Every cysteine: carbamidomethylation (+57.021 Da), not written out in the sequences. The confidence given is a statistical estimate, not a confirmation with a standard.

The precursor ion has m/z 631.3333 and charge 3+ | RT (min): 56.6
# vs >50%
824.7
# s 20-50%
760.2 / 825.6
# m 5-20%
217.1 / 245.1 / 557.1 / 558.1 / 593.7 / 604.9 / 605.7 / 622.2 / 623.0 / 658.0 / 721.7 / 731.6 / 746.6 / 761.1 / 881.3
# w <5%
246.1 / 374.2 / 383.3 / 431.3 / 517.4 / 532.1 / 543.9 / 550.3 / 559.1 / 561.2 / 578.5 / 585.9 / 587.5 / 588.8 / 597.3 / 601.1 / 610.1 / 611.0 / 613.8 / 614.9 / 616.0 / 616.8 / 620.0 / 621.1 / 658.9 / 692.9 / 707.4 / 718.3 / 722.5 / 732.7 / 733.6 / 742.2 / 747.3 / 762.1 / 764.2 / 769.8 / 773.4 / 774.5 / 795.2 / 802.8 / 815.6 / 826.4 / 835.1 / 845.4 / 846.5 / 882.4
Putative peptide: MIEGFEAGLVGVKAGEER
Confidence: almost certain
Modified residues: none
Theoretical neutral mass: 1890.9509 Da
Matched intensity: 51%
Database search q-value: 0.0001
Observed mass: 1890.978 Da
Ions assigned: y16++ (824.7), y15++ (760.2), y17++ (881.3), y12++ or b12-H2O++ (593.7), a2 or y3++ (217.1), y13++ (658.0), b2 (245.1), y14++ (731.6), b3 (374.2), b6 (707.4)

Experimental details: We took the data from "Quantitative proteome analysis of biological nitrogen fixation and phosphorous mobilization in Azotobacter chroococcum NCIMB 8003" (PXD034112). Conditions of this sample: organism: Azotobacter chroococcum; strain: NCIMB 8003; material: cells. Protein cleavage by trypsin. Peptides were fragmented with CID and the spectra were recorded on Orbitrap Fusion. The fragment scans are low resolution (about ±0.5 m/z).